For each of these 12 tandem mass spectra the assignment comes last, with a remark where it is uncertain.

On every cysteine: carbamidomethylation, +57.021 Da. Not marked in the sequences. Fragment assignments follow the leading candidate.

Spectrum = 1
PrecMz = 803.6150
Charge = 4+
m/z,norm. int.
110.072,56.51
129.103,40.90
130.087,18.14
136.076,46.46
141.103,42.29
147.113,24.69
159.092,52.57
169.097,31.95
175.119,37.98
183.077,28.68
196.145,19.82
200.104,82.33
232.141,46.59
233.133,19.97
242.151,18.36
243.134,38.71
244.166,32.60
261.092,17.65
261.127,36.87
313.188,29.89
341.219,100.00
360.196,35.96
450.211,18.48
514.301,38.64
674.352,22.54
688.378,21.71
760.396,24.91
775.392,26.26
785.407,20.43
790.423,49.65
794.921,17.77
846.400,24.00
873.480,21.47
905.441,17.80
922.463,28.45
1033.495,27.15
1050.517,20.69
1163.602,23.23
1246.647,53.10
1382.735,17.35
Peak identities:
110.072  imm H
129.103  y1-18
130.087  y1-17
136.076  imm Y
141.103  a2
147.113  y1
159.092  imm W
169.097  b2
242.151  int(AGI)
244.166  y2
341.219  y3
450.211  int(PNHT)
790.423  y7
905.441  y8
Suggested sequence: APWSM[Oxidation]DDNLVHCSYEAGILEDPNHTPPK at M+2
Est. probability: 0.55
Close rivals: other, 0.45

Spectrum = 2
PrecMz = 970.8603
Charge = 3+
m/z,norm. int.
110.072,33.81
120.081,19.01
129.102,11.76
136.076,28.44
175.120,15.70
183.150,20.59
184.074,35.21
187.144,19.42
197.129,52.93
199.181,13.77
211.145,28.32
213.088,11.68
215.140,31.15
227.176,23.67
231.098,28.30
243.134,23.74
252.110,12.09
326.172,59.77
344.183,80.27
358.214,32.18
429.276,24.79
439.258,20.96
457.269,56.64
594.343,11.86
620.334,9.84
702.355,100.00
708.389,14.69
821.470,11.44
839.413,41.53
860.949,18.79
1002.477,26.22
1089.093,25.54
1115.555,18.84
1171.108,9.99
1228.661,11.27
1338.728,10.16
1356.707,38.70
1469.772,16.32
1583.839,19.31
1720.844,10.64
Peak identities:
110.072  imm H
120.081  imm F
136.076  imm Y
175.120  y1
183.150  int(PL-28)
187.144  a2
197.129  b2-18
199.181  int(LL-28)
211.145  int(PL)
213.088  int(TE-18)
215.140  b2
227.176  int(LL)
231.098  int(TE)
243.134  int(EL)
252.110  int(HN)
326.172  b3-18
344.183  b3
358.214  int(PLF)
429.276  a4
439.258  b4-18
457.269  b4
594.343  int(PLFVH)
702.355  y6
708.389  int(PLFVHN)
839.413  y7
860.949  y15(2+)
1002.477  y8
1089.093  y19(2+)
1115.555  y9
1228.661  y10
1356.707  y12
1469.772  y13
1583.839  y14
Suggested sequence: ITELLYPLFVHNIGALLYHPTNQSR at M+1
Est. probability: 0.99

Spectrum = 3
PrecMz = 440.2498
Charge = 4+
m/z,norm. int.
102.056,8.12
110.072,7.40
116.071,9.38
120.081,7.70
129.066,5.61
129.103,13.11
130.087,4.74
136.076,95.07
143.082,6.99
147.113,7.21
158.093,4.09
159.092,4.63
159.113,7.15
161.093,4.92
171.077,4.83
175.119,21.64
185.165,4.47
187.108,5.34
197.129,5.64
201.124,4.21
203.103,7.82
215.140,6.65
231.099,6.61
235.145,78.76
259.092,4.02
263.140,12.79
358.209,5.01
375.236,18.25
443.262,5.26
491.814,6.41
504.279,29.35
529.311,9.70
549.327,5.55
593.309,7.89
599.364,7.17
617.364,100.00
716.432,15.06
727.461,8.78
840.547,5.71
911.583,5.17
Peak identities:
102.056  imm E
129.103  y1-18
130.087  y1-17
147.113  y1
159.113  a2
187.108  b2
443.262  y4
491.814  y9(2+)
549.327  y10(2+)
599.364  y5
727.461  y6
840.547  y7
911.583  y8
Suggested sequence: VSTEELDAALKRPAQK at M+2
Est. probability: 0.90

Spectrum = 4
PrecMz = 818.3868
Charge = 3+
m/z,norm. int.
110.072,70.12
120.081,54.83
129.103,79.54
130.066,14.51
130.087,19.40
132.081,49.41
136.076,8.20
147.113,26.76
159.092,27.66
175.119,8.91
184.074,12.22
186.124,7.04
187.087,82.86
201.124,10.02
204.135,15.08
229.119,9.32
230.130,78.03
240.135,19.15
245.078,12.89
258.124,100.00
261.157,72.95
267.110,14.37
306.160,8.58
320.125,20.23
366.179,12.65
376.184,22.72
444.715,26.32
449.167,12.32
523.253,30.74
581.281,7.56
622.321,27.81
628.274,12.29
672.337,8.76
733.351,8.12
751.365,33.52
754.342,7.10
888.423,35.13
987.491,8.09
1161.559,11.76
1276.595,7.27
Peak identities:
110.072  imm H
120.081  imm F
129.103  y1-18
130.087  y1-17
147.113  y1
159.092  imm W
186.124  y2-18
201.124  int(LD-28)
204.135  y2
229.119  int(LD)
230.130  a2
245.078  int(DE)
258.124  b2
261.157  y3
267.110  int(HE)
320.125  int(FGD)
366.179  int(VHE)
376.184  y4
444.715  y8(2+)
449.167  int(FGDE)
523.253  y5
581.281  y11(2+)
622.321  y6
733.351  y7-18
751.365  y7
888.423  y8
987.491  y9
1161.559  y11
1276.595  y12
Suggested sequence: AWFGDEKLDLDSSVHEVFDGGK at M+2
Est. probability: 0.99

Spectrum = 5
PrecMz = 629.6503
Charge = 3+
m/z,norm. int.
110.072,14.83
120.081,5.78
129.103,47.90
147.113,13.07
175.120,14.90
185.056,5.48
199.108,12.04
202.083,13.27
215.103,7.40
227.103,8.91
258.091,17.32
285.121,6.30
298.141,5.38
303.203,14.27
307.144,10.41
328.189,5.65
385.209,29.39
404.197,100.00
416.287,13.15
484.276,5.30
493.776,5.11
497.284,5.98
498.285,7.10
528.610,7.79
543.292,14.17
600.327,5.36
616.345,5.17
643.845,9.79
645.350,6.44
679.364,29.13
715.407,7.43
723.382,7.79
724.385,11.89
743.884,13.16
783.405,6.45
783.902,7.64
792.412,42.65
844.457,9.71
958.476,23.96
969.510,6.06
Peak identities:
175.120  y1
185.056  b2-17
202.083  b2
285.121  b3-18
298.141  int(PEA)
493.776  y9(2+)
528.610  y15(3+)
543.292  y5
600.327  y11(2+)
643.845  y12(2+)
679.364  y13(2+)
743.884  y14(2+)
783.405  y15-18(2+)
783.902  y15-17(2+)
792.412  y15(2+)
969.510  y9-17
Suggested sequence: NSTPEASNVSSLRPPSSR at M+1
Est. probability: 0.99

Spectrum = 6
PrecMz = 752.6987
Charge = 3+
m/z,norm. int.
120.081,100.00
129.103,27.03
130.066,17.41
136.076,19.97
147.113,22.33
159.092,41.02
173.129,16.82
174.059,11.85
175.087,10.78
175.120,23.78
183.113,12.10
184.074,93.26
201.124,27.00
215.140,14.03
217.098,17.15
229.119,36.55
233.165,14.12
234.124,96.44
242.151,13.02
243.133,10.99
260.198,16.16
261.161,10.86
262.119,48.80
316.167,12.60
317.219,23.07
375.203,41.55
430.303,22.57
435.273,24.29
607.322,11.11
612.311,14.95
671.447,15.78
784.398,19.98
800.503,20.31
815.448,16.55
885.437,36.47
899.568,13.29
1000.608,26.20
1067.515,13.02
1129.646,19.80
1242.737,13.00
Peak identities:
120.081  imm F
159.092  imm W
175.120  y1
201.124  a2
229.119  b2
375.203  int(LFN)
435.273  y3
612.311  y10(2+)
784.398  y6
885.437  y15(2+)
1067.515  y9
Suggested sequence: LDAWGLFNDRPADFSDLFR at M+1
Est. probability: 0.90

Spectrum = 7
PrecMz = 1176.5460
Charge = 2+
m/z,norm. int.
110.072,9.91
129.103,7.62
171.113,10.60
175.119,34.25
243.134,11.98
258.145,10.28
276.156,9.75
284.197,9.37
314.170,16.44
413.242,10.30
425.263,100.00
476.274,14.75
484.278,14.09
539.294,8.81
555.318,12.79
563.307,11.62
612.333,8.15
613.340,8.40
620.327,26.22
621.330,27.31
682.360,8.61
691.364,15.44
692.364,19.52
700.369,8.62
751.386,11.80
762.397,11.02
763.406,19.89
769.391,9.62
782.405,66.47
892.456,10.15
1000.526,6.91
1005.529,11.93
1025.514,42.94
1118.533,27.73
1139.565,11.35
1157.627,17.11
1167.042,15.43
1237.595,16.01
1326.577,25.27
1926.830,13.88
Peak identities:
110.072  imm H
175.119  y1
425.263  y3
539.294  int(PDGRL)
782.405  y14(2+)
1025.514  y9
1118.533  y21(2+)
1167.042  precursor-18(2+)
1237.595  y11
1326.577  b13
1926.830  b19
Suggested sequence: DAAGCTPDGRLPDASQAQDHLR at M+1
Est. probability: 0.90

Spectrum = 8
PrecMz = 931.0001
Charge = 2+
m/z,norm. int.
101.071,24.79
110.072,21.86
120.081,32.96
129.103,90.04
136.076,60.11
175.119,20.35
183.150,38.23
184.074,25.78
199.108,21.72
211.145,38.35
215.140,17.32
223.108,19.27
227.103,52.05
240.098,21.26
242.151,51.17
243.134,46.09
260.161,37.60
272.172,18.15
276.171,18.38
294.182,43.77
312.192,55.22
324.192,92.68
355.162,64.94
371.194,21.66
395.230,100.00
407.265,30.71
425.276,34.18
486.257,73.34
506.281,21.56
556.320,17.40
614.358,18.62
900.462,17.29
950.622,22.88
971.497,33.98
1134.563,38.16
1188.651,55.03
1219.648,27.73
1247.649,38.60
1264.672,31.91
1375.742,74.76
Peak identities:
101.071  a1
136.076  imm Y
242.151  y2-18
243.134  y2-17
260.161  y2
355.162  int(PEQ)
371.194  y3-18
486.257  y4
614.358  y5
900.462  b7
971.497  b8
1134.563  b9
1219.648  a10
1247.649  b10
1375.742  b11
Suggested sequence: QRIEEMLAYLKPEQL
Est. probability: 0.90

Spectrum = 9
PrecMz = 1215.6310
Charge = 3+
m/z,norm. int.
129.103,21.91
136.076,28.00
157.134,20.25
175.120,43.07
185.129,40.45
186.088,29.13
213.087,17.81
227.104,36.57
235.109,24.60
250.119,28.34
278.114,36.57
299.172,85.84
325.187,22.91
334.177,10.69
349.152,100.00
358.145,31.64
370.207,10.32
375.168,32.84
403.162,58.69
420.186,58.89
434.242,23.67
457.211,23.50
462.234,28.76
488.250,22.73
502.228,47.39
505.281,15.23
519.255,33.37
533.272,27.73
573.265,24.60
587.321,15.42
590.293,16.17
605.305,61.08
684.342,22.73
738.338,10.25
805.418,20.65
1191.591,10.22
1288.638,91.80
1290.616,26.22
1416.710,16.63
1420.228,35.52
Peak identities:
136.076  imm Y
157.134  a2
175.120  y1
185.129  b2
299.172  b3
334.177  int(YAV)
349.152  int(ANY)
358.145  int(PEM)
370.207  int(AINA)
403.162  int(WES)
420.186  int(ANYA)
434.242  a4
457.211  int(PEMV)
462.234  b4
505.281  a5
533.272  b5
605.305  y5
805.418  y7
1191.591  y10
1288.638  y11
1416.710  y12
1420.228  y26(2+)
Suggested sequence: IANYAVATPEMVN[Deamidated]LAINAALNAKPAWESLPFADR at M+2
Est. probability: 0.30
Close rivals: IANYAVATPEMVNLAIN[Deamidated]AALNAKPAWESLPFADR at M+2, 0.30; IANYAVATPEMVNLAINAALN[Deamidated]AKPAWESLPFADR at M+2, 0.25; other, 0.15

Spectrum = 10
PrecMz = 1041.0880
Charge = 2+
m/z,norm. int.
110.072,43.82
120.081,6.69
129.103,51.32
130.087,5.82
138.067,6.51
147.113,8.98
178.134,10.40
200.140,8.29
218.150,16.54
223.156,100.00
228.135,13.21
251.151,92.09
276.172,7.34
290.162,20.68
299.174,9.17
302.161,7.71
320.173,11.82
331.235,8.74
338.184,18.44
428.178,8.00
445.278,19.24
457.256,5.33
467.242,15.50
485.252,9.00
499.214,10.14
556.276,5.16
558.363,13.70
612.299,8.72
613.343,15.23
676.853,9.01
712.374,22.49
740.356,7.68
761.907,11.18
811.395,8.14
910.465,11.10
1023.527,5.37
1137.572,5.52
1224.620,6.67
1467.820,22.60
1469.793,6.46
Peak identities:
110.072  imm H
120.081  imm F
129.103  y1-18
130.087  y1-17
147.113  y1
200.140  y2-18
218.150  y2
223.156  a2
228.135  int(IN)
251.151  b2
276.172  int(FK)
299.174  int(QAV)
320.173  b3-18
331.235  y3
338.184  b3
428.178  int(PGSGE)
445.278  y4
457.256  a4
467.242  b4-18
485.252  b4
499.214  int(PGSGEA)
556.276  b11(2+)
558.363  y5
613.343  b5
676.853  b13(2+)
712.374  b14(2+)
761.907  b15(2+)
1467.820  y15
Suggested sequence: HISFKPGSGEAIQAVINIAK at M+1
Est. probability: 0.99

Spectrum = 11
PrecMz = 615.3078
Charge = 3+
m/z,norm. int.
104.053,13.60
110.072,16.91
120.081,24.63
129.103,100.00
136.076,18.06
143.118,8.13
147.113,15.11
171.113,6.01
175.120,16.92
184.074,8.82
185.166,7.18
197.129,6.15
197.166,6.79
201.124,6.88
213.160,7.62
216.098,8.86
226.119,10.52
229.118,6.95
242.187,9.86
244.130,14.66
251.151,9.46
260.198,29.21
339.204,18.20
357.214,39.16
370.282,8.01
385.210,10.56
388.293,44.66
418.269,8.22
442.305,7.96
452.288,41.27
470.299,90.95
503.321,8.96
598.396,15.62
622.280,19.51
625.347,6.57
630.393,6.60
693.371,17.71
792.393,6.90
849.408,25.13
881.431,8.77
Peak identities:
104.053  imm M
110.072  imm H
175.120  y1
251.151  b2
622.280  y5
693.371  b8
792.393  y7
849.408  y8
881.431  b10
Suggested sequence: HLSVAGAGMGLGGIGQMMR at M+1
Est. probability: 0.90

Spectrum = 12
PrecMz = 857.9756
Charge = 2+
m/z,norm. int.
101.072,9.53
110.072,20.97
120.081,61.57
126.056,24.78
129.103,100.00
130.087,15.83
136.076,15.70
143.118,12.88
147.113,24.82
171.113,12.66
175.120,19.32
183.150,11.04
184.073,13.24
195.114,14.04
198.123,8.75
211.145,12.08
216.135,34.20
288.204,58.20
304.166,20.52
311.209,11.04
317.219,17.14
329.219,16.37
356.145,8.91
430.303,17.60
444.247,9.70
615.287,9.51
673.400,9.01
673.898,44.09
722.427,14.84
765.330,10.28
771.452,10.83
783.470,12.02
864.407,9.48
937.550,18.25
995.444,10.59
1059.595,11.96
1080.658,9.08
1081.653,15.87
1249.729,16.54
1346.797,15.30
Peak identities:
101.072  imm Q
110.072  imm H
129.103  y1-18
130.087  y1-17
136.076  imm Y
147.113  y1
198.123  b2-18
216.135  b2
311.209  b3-18
317.219  y3
329.219  b3
430.303  y4
444.247  b4
783.470  y7-17
937.550  y8
Suggested sequence: SKIDGYLHQLELGLK at M+1
Est. probability: 0.99

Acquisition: Origin (species): Neurospora crassa. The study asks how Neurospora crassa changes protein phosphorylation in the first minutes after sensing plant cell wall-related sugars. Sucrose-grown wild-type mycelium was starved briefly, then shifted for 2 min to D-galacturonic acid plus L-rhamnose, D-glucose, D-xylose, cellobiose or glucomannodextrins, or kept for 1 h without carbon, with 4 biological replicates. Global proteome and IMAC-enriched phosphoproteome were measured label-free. Digested with trypsin. The experiment used Q Exactive as its mass spectrometer.